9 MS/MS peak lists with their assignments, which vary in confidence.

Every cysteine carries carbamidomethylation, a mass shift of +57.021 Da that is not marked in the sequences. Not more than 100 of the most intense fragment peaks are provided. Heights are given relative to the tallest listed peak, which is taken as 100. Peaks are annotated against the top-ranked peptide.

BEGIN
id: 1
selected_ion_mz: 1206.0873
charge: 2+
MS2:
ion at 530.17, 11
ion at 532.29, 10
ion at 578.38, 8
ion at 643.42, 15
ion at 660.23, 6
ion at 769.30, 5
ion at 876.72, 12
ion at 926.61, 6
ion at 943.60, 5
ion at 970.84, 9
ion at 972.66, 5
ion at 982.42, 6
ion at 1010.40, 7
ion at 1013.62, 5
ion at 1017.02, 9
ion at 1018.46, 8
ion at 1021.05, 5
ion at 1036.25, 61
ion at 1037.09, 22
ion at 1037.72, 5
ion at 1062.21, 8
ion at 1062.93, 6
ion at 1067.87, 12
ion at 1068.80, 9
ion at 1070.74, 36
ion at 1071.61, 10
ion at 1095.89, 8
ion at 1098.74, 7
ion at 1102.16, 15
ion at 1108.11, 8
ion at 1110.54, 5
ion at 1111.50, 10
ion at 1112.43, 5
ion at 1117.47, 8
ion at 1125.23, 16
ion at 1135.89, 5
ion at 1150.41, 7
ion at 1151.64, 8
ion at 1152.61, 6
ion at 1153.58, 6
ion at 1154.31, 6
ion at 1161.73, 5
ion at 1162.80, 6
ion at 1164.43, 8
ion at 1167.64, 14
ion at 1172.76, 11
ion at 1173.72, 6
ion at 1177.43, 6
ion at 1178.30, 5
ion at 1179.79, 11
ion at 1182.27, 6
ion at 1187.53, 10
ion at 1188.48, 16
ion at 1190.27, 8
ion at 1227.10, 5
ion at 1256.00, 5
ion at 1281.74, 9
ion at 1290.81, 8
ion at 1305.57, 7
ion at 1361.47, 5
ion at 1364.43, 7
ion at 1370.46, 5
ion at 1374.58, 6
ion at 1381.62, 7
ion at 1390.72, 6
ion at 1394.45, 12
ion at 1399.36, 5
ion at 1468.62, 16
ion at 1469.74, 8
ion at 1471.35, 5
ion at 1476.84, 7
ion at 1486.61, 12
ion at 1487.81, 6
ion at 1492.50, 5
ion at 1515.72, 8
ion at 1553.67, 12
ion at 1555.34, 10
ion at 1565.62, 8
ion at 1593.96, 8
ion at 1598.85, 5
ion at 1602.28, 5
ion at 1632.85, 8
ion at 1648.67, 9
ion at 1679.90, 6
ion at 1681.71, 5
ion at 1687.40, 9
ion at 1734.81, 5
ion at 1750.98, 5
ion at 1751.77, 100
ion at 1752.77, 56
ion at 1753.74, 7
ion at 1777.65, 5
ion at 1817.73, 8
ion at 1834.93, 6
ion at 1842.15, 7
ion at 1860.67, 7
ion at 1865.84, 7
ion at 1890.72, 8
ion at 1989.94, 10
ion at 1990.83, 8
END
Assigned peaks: y15+ (1751.77) | y15+ isotope (1752.77) | y13+ (1468.62) | b6-NH3+ (643.42) | y19++ (1067.87) | y15++ (876.72) | b5-NH3+ (530.17) | b18+ (1989.94) | y18++ (1018.46) | b17+ (1890.72) | y5+ (578.38) | y13+ isotope (1469.74) | b18+ isotope (1990.83) | y12+ (1381.62) | b6+ (660.23) | b8-NH3+ (926.61) | b12-NH3+ (1374.58) | b9-NH3+ (1013.62) | b8+ (943.60)
Best hit: LYVGNLPWSCNSEELAGVFQK
Probability correct: 0.90
Other possibilities: none in contention
Calculated monoisotopic mass: 2410.1627 Da
Precursor mass error: -1.1 ppm
Neutral mass: 2410.160 Da

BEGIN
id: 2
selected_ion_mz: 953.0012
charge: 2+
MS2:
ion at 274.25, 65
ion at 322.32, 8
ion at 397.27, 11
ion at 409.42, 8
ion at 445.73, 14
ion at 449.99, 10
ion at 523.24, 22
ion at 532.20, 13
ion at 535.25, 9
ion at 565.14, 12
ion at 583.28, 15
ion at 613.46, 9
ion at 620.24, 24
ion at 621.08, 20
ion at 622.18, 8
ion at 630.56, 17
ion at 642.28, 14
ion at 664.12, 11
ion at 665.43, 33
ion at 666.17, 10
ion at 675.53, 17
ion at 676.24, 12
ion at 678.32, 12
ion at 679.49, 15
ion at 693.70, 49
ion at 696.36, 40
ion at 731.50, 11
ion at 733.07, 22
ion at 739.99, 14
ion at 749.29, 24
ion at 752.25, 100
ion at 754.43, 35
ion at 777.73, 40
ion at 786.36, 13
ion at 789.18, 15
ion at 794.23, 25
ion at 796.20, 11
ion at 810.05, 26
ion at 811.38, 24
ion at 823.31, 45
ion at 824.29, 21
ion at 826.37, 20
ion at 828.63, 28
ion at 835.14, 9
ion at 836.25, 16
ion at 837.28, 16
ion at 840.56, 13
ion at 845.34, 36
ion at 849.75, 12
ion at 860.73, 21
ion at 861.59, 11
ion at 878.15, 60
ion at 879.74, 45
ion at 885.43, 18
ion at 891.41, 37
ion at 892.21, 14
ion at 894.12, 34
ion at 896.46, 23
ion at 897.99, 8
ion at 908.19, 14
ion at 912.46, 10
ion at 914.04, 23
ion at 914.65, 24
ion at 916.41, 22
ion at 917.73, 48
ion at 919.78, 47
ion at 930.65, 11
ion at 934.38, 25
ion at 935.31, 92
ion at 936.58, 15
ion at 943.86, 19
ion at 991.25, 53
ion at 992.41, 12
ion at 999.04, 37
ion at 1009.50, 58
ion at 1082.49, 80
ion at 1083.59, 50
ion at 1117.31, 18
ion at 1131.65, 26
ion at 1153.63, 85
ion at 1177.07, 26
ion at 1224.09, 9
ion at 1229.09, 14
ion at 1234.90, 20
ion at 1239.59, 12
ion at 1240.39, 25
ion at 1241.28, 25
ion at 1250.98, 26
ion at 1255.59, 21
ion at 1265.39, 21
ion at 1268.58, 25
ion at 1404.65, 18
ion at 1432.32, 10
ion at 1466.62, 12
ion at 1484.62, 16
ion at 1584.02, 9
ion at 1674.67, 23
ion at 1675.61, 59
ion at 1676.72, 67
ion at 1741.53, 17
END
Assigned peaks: y6+ (752.25) | b10+ (1153.63) | b9+ (1082.49) | y8+ (1009.50) | b9+ isotope (1083.59) | y7+ (823.31) | b6+ (696.36) | y5+ (665.43) | b8+ (896.46) | y7+ isotope (824.29) | p-H2O++ (943.86) | b13+ (1484.62) | b5+ (583.28) | b6-H2O+ (678.32) | b13-H2O+ (1466.62) | b5-H2O+ (565.14) | y2+ (322.32)
Best hit: [Acetyl]-AEVQLLSLWASPFVM[Oxidation]R
Probability correct: 0.99
Other possibilities: none in contention
Calculated monoisotopic mass: 1903.9866 Da
Precursor mass error: +0.7 ppm
Neutral mass: 1903.988 Da

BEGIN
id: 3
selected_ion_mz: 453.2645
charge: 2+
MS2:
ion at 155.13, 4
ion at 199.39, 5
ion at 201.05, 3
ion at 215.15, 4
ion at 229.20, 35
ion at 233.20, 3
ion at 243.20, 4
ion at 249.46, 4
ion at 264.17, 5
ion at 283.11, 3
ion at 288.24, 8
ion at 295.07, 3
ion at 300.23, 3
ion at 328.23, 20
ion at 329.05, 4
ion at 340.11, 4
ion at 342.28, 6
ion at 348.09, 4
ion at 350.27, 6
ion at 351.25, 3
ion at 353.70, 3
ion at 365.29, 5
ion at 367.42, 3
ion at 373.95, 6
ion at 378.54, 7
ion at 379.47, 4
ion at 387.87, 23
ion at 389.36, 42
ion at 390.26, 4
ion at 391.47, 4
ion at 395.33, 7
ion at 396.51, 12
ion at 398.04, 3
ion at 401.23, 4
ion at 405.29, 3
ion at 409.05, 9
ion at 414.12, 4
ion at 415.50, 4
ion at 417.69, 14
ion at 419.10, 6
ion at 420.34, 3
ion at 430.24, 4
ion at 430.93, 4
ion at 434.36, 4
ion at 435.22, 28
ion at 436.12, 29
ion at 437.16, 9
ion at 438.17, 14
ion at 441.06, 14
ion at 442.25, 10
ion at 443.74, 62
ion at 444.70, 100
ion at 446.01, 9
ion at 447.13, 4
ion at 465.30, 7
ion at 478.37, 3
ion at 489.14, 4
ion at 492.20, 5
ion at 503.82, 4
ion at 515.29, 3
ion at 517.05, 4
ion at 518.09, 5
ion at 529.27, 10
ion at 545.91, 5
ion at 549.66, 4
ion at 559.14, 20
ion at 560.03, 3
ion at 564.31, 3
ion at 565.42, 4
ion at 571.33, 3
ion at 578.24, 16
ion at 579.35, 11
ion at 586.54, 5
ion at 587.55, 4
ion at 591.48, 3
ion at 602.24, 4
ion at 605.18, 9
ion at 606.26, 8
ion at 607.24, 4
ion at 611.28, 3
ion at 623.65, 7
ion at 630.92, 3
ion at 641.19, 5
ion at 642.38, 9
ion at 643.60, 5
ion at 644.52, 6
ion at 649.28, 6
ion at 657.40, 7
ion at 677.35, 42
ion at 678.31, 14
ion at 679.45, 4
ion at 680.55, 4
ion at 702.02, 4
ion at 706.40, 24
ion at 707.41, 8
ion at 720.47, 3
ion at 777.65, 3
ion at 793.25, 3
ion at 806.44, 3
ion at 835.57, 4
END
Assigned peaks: p-H2O++ (444.70) | y8++ (389.36) | b8+ (677.35) | y2+ (229.20) | y7+ (706.40) | b9++ (387.87) | y3+ or b5+ (328.23) | b7+ or y5+ (578.24) | b6+ (441.06) | b8+ isotope (678.31) | y9++ (417.69) | y7+ isotope (707.41) | y4+ (465.30)
Best hit: AGAGALHVPI
Probability correct: 0.99
Other possibilities: none in contention
Calculated monoisotopic mass: 904.5131 Da
Precursor mass error: +1.5 ppm
Neutral mass: 904.514 Da

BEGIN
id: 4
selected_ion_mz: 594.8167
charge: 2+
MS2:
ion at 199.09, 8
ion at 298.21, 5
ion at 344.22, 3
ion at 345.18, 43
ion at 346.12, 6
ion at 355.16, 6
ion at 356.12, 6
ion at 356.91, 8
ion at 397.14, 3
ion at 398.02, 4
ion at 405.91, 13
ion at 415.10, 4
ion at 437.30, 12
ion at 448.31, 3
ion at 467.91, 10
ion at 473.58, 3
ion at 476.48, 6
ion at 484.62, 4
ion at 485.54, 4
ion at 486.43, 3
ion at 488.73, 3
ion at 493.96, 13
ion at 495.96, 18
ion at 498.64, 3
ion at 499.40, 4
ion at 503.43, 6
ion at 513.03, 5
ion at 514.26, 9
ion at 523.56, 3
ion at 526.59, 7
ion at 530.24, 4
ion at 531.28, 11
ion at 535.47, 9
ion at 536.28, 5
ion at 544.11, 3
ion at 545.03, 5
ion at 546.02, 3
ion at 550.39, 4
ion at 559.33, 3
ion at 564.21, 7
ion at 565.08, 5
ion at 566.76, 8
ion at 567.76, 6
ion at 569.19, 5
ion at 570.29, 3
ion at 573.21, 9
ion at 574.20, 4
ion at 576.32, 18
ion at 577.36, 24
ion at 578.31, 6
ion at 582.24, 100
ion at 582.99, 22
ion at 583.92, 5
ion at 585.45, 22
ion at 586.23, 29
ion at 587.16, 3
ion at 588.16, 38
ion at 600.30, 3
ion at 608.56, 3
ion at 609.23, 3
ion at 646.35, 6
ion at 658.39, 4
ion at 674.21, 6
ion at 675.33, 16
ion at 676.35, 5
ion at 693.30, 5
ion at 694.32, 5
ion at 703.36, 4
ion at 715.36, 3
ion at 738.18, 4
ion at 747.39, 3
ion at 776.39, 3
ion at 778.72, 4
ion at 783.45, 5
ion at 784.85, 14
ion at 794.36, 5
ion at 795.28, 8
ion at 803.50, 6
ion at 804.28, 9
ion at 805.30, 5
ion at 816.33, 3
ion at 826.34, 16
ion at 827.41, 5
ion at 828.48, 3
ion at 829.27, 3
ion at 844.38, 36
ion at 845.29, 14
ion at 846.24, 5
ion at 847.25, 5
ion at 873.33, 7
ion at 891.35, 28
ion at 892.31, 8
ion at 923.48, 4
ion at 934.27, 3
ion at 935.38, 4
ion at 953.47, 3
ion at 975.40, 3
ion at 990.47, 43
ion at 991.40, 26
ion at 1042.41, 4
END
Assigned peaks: y9+ (990.47) | y3+ (345.18) | y5+ (588.16) | b8+ (844.38) | y8+ (891.35) | y9+ isotope (991.40) | y9++ (495.96) | y6+ (675.33) | b8-H2O+ (826.34) | b8+ isotope (845.29) | y8-H2O++ (437.30) | y4+ (531.28) | y7+ (804.28) | b5+ (514.26) | y8+ isotope (892.31) | b2+ (199.09) | y8-H2O+ (873.33) | y7+ isotope (805.30) | y6+ isotope (676.35) | b3+ (298.21) | b8-H2O+ isotope (827.41) | b7+ (658.39) | b9-H2O+ (923.48) | b10+ (1042.41)
Best hit: VVVSESGWPTK
Probability correct: 0.99
Other possibilities: none in contention
Calculated monoisotopic mass: 1187.6186 Da
Precursor mass error: +0.2 ppm
Neutral mass: 1187.619 Da

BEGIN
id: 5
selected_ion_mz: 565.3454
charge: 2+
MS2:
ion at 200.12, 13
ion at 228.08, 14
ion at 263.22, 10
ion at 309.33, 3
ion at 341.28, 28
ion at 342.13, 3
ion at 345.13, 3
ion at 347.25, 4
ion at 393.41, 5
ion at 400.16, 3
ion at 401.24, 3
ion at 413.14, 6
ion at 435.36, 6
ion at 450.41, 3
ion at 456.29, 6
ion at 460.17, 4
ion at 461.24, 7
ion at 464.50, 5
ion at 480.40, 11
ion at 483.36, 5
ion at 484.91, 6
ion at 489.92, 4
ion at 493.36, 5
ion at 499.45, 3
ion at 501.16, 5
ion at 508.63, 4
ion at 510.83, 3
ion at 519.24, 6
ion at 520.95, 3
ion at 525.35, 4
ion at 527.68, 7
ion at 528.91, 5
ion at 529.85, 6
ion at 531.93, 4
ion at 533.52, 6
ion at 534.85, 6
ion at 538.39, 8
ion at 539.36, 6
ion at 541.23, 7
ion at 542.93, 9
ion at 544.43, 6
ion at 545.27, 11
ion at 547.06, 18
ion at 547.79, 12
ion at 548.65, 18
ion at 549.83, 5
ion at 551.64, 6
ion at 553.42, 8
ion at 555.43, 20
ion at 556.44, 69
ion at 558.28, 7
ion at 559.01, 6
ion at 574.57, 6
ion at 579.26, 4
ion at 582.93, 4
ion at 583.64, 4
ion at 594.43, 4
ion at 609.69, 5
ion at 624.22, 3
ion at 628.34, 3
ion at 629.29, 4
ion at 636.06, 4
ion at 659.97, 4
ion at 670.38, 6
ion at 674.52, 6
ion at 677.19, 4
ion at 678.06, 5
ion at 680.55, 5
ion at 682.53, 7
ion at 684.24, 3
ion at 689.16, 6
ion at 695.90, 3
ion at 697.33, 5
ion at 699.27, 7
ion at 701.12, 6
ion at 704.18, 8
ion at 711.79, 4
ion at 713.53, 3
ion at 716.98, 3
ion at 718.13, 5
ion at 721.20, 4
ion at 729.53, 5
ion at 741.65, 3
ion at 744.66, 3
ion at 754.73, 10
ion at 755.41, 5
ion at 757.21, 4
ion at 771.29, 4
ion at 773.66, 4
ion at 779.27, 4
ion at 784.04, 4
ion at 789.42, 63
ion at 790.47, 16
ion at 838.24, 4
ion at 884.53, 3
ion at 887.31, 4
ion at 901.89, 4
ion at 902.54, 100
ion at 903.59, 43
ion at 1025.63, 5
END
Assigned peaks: y8+ (902.54) | p-H2O++ (556.44) | y7+ (789.42) | y8+ isotope (903.59) | b3+ (341.28) | y7+ isotope (790.47) | b2+ (228.08) | a2+ (200.12) | b4+ (456.29) | b6+ (670.38) | y4+ (460.17) | y3+ (347.25) | y8-H2O+ (884.53)
Best hit: NLIDITLLSK
Probability correct: 0.98
Other possibilities: none in contention
Calculated monoisotopic mass: 1128.6754 Da
Precursor mass error: +0.7 ppm
Neutral mass: 1128.676 Da

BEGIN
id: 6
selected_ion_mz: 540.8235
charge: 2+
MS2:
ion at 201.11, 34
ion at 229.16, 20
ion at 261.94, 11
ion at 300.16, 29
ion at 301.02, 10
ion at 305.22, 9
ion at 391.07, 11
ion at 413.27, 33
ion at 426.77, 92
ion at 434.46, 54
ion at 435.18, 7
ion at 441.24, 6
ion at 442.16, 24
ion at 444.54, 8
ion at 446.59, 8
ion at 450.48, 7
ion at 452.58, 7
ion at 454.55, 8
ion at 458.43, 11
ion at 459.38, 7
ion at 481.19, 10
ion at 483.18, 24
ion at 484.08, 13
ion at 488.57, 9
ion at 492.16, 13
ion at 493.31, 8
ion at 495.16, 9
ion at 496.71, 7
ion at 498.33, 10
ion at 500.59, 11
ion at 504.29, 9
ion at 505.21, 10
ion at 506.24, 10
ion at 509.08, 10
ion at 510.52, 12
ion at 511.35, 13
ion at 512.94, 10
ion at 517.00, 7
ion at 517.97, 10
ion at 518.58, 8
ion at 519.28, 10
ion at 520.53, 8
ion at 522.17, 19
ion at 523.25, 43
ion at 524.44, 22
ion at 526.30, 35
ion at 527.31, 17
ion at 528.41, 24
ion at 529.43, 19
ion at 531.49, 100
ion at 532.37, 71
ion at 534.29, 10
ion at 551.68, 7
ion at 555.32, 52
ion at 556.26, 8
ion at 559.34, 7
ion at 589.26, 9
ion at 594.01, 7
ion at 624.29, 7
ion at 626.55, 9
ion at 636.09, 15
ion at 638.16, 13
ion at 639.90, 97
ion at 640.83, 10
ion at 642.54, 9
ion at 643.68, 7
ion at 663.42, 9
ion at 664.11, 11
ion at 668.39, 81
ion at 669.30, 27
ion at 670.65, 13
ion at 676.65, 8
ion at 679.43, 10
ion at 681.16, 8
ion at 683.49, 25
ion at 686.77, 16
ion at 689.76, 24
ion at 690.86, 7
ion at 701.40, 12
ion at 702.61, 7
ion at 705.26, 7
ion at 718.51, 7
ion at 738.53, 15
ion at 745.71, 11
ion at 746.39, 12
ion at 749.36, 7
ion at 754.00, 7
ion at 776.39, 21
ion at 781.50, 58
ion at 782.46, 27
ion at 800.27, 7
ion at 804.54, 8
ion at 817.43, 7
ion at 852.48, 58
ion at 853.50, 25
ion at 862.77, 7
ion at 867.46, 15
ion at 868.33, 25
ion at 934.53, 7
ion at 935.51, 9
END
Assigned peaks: p-H2O++ (531.49) | y8++ (426.77) | y6+ (668.39) | y8+ (852.48) | y7+ (781.50) | y5+ (555.32) | b5+ (526.30) | a2+ (201.11) | b4+ (413.27) | b3+ (300.16) | y7+ isotope (782.46) | y6+ isotope (669.30) | y8+ isotope (853.50) | y4+ (442.16) | b7+ (776.39) | b2+ (229.16) | y3+ (305.22) | y5+ isotope (556.26) | b9+ (934.53)
Best hit: DLALLIHGTK
Probability correct: 0.99
Other possibilities: none in contention
Calculated monoisotopic mass: 1079.6339 Da
Precursor mass error: -1.3 ppm
Neutral mass: 1079.632 Da

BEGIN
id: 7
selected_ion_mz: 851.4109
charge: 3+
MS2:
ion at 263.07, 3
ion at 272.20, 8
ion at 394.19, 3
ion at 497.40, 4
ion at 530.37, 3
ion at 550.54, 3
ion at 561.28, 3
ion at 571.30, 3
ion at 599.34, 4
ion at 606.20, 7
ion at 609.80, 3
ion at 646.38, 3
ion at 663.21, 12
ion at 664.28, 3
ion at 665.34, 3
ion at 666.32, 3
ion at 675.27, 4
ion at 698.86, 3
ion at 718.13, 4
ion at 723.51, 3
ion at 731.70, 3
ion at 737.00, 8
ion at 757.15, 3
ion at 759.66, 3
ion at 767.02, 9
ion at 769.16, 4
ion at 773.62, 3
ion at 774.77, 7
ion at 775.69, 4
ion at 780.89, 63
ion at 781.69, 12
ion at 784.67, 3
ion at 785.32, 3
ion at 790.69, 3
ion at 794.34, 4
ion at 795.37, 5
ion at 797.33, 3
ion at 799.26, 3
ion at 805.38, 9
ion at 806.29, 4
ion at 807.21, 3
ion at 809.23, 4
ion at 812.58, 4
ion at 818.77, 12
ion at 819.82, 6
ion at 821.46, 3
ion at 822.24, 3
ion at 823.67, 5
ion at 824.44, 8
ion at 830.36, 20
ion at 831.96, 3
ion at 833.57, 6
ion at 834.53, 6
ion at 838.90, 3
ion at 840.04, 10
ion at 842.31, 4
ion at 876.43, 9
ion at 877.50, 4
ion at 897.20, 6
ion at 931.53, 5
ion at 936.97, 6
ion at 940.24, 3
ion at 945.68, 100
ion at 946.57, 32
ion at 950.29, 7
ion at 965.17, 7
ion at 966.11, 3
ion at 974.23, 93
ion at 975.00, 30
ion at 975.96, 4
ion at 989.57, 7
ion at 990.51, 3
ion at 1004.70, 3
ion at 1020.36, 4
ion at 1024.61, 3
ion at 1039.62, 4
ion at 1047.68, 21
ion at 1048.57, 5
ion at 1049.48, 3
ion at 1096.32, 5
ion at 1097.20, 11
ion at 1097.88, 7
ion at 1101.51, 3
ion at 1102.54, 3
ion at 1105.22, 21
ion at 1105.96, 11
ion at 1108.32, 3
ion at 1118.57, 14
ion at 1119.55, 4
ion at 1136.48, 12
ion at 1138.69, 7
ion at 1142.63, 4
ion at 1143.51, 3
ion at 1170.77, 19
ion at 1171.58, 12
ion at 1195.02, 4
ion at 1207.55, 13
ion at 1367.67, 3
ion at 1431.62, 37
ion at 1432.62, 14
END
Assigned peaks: y17++ (945.68) | y18++ (974.23) | y21+++ (780.89) | y19++ (1047.68) | y20++ (1105.22) | b15-H2O++ or b15-NH3++ (830.36) | y21++ (1170.77) | y10+ (1118.57) | b6+ (663.21) | y22+++ (818.77) | y14++ (767.02) | y8+ (876.43) | y7+ (805.38) | y20+++ (737.00) | y9+ (989.57) | b5+ (606.20) | b9+ (1020.36) | y8+ isotope (877.50) | y10+ isotope (1119.55) | y7+ isotope (806.29) | y9+ isotope (990.51) | b6+ isotope (664.28) | y13++ (723.51) | y5+ (571.30)
Best hit: VLMDM[Oxidation]GPPYSNNVELASFHTVSK
Probability correct: 0.75
Other possibilities: VLM[Oxidation]DMGPPYSNNVELASFHTVSK (confidence 0.20)
Neutral mass: 2551.211 Da

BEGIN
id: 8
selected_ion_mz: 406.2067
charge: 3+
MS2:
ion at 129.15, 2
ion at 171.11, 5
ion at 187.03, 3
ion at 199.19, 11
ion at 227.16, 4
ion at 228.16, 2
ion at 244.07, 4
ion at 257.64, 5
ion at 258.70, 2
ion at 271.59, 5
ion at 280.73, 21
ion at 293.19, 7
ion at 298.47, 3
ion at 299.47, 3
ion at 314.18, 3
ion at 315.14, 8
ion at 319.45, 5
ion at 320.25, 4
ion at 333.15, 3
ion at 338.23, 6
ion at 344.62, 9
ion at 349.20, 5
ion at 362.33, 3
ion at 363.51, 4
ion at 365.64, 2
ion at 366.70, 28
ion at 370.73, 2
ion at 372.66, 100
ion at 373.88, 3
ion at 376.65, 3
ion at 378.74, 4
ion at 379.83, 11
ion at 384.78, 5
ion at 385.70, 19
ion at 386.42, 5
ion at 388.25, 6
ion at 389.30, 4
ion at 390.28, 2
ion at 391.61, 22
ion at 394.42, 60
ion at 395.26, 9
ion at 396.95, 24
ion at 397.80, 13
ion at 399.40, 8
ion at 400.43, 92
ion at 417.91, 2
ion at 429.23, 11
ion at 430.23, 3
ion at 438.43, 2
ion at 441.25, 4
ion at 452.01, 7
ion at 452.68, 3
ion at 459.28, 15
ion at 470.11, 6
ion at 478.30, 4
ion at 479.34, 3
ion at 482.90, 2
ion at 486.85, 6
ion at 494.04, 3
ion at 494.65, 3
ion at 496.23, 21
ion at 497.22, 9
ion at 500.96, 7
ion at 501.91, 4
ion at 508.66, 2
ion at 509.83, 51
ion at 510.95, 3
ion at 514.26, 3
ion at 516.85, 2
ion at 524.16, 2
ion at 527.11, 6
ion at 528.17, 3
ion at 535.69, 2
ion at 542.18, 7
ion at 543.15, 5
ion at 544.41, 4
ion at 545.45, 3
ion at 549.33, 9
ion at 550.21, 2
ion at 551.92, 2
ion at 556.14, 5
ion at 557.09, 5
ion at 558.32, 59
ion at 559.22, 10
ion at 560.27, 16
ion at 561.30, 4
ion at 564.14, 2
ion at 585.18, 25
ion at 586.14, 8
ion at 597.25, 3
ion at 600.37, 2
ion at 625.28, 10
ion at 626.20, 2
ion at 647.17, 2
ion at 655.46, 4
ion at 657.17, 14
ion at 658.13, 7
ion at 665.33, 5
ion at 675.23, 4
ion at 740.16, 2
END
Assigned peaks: y10+++ (372.66) | p-H2O+++ (400.43) | y7++ (394.42) | y10++ (558.32) | y9++ (509.83) | y5++ (280.73) | y5+ (560.27) | y4+ (459.28) | b6+ (657.17) | b2+ (199.19) | b4+ (429.23) | b7++ (379.83) | y10-H2O++ (549.33) | b5+ (542.18) | b6+ isotope (658.13) | y5+ isotope (561.30) | b4+ isotope (430.23) | b3+ (314.18)
Best hit: TPDDIDTSKPK
Probability correct: 0.99
Other possibilities: none in contention
Calculated monoisotopic mass: 1215.5983 Da
Precursor mass error: -0.0 ppm
Neutral mass: 1215.598 Da

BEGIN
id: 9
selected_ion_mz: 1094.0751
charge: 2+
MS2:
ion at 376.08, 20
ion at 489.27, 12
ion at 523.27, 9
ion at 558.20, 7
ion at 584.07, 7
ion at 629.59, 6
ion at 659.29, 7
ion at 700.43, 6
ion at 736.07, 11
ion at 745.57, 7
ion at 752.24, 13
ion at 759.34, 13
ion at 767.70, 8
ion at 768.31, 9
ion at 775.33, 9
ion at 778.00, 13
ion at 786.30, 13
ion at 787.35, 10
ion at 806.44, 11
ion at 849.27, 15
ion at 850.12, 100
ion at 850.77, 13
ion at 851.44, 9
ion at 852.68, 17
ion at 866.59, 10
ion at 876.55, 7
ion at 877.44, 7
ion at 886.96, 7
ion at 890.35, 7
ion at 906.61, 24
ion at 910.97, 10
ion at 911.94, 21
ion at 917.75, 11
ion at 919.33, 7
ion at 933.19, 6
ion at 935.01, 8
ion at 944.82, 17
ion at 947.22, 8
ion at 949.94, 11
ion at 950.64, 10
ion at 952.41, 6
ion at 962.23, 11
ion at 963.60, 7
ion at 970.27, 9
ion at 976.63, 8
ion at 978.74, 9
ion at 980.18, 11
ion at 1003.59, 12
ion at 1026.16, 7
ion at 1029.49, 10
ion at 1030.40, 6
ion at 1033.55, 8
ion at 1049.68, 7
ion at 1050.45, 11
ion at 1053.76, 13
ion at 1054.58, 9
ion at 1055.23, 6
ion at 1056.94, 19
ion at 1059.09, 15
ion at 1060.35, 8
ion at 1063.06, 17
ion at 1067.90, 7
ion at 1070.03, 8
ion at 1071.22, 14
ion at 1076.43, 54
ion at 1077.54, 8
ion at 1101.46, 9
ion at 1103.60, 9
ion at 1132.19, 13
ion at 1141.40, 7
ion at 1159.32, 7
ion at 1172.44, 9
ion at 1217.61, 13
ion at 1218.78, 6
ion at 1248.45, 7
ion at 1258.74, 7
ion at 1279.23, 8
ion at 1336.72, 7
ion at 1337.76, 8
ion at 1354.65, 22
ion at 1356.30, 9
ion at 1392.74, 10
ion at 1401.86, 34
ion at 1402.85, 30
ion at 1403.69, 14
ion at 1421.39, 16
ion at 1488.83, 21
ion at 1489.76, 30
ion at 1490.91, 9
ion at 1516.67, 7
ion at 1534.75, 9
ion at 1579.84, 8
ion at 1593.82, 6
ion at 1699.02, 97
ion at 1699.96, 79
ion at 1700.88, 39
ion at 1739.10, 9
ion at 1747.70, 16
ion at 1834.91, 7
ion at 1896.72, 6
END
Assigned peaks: y16++ (850.12) | y16+ (1699.02) | y16+ isotope (1699.96) | y13+ (1401.86) | y13+ isotope (1402.85) | y17++ (906.61) | y14+ (1488.83) | b3+ (376.08) | b7+ (786.30) | y11+ (1217.61) | b4+ (489.27) | y8+ (950.64) | y7+ (851.44) | y10-NH3+ (1103.60) | b7-H2O+ (768.31) | y4+ (523.27) | b13+ (1336.72) | y11+ isotope (1218.78) | b9-H2O+ (952.41)
Best hit: DM[Oxidation]IIPLSPSPAVVLQSQGYR
Probability correct: 0.99
Other possibilities: none in contention
Calculated monoisotopic mass: 2186.1405 Da
Precursor mass error: -2.2 ppm
Neutral mass: 2186.136 Da

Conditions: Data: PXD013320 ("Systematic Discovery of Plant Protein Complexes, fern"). Species: Ceratopteris richardii. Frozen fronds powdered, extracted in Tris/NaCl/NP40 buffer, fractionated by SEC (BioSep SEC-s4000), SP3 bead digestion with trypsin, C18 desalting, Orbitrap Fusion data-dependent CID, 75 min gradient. The proteins had been digested by trypsin. Data acquired on Orbitrap Fusion. Expect fragment mass errors of up to 0.5 m/z.